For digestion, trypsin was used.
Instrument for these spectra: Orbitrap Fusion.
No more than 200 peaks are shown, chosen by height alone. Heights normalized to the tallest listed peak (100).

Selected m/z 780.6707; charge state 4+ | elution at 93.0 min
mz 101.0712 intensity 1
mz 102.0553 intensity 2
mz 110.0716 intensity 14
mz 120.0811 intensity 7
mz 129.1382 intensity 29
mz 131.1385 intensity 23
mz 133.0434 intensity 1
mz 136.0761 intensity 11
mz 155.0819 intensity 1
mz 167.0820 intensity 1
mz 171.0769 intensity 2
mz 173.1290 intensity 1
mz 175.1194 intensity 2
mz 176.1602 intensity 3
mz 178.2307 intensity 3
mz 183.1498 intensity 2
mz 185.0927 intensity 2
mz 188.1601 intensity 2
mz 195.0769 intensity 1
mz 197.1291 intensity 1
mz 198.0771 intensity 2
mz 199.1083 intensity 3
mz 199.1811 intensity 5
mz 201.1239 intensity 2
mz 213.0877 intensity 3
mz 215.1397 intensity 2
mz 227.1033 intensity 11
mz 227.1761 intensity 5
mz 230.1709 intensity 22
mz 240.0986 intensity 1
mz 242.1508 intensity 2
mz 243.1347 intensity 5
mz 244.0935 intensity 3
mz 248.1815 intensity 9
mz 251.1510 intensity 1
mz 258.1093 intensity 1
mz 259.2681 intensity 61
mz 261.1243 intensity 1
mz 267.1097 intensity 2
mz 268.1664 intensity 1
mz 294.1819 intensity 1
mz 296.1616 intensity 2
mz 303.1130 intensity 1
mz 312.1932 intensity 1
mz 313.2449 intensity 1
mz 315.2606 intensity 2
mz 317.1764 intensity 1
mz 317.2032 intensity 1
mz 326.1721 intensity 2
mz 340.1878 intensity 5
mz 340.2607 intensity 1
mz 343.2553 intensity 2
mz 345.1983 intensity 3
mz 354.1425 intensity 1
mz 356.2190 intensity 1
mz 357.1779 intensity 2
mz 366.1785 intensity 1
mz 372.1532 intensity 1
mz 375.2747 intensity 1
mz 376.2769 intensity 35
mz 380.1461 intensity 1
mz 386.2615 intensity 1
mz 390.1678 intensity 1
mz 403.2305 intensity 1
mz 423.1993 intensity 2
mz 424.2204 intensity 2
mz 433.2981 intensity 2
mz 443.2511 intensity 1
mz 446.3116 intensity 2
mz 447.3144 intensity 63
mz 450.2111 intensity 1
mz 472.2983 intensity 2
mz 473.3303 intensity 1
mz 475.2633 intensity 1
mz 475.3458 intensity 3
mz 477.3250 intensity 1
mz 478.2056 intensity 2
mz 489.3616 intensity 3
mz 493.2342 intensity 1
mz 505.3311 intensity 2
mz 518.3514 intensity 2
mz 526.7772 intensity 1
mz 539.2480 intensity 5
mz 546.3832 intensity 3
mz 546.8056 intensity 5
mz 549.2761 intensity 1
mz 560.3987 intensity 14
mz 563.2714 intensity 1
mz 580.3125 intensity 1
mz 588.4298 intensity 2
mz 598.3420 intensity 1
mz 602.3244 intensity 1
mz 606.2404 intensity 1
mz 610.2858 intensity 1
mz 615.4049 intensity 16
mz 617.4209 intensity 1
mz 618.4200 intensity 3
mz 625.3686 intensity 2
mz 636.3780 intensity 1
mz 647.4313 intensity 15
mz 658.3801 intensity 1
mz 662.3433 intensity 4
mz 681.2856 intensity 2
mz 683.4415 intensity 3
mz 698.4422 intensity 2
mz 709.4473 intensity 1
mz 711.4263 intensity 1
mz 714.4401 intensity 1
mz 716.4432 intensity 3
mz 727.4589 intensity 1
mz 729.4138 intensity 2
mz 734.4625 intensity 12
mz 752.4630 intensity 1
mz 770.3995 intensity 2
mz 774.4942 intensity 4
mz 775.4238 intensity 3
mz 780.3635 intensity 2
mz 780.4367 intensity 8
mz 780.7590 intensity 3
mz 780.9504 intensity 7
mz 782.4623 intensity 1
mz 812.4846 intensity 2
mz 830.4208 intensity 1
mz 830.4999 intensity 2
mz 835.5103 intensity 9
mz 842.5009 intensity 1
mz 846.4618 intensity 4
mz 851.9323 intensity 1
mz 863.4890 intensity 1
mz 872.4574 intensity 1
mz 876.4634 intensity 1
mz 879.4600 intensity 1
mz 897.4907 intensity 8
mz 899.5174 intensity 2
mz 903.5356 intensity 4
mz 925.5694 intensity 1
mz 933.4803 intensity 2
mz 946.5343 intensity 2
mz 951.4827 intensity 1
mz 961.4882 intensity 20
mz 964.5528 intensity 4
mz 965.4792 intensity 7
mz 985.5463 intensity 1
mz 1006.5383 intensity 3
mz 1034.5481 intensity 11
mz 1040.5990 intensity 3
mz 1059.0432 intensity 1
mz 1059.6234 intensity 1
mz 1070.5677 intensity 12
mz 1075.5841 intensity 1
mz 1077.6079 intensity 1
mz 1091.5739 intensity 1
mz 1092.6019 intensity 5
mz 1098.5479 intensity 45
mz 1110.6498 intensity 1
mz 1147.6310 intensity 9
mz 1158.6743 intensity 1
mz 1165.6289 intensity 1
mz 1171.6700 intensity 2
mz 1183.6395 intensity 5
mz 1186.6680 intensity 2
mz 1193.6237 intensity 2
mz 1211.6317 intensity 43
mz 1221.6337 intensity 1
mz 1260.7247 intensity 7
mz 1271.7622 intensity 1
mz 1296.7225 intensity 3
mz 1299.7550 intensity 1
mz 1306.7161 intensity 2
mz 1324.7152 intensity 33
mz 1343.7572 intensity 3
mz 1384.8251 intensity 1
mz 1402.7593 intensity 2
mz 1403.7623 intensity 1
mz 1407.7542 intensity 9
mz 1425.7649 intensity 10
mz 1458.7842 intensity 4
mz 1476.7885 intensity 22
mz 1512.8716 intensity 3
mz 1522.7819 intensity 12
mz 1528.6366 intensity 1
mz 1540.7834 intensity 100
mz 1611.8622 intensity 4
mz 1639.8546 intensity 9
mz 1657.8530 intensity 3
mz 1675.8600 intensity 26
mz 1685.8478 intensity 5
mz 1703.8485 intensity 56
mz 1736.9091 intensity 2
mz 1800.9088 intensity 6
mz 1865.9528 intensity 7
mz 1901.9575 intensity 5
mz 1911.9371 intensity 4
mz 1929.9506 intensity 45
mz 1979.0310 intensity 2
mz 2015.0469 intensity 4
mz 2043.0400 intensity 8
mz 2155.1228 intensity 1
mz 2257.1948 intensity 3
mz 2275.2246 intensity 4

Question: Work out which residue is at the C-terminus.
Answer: Lysine [K].

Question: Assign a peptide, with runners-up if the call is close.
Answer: [TMT6plex]-DM[Oxidation]AVLADHLITDYPEILETSSIAK[TMT6plex] - 0.99

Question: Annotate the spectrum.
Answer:
  102.0553 imm. E
  110.0716 imm. H
  129.1382 reporter
  131.1385 reporter
  136.0761 imm. Y
  173.1290 internal SI-CO
  197.1291 internal IT-H2O
  199.1083 internal PE-CO
  199.1811 internal LI-CO
  201.1239 internal SI
  215.1397 internal IT
  227.1033 internal PE
  227.1761 internal LI
  230.1709 tag ion
  243.1347 internal EI
  251.1510 internal HL
  261.1243 internal YP
  317.2032 a1
  340.1878 internal PEI
  345.1983 b1
  356.2190 internal EIL
  366.1785 internal DHL
  372.1532 internal YPE-H2O
  376.2769 y1
  380.1461 internal TDY
  390.1678 internal YPE
  443.2511 internal LITD
  447.3144 y2
  493.2342 internal ITDY
  560.3987 y3
  563.2714 b3
  598.3420 b4-CH4SO
  647.4313 y4
  662.3433 b4
  711.4263 b5-CH4SO
  734.4625 y5
  775.4238 b5
  782.4623 b6-CH4SO
  835.5103 y6
  846.4618 b6
  897.4907 b7-CH4SO
  946.5343 y7-H2O
  961.4882 b7
  964.5528 y7
  965.4792 b15(2+)
  1034.5481 b8-CH4SO
  1059.6234 y8-H2O
  1098.5479 b8
  1147.6310 b9-CH4SO
  1183.6395 a9
  1211.6317 b9
  1260.7247 b10-CH4SO
  1296.7225 a10
  1306.7161 b10-H2O
  1324.7152 b10
  1407.7542 b11-H2O
  1425.7649 b11
  1476.7885 b12-CH4SO
  1522.7819 b12-H2O
  1540.7834 b12
  1639.8546 b13-CH4SO
  1675.8600 a13
  1685.8478 b13-H2O
  1703.8485 b13
  1736.9091 b14-CH4SO
  1800.9088 b14
  1865.9528 b15-CH4SO
  1901.9575 a15
  1911.9371 b15-H2O
  1929.9506 b15
  1979.0310 b16-CH4SO
  2015.0469 a16
  2043.0400 b16
  2257.1948 y18-NH3

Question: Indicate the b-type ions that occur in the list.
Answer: b1, b3, b4, b5, b6, b7, b8, b9, b10, b11, b12, b13, b14, b15 and b16.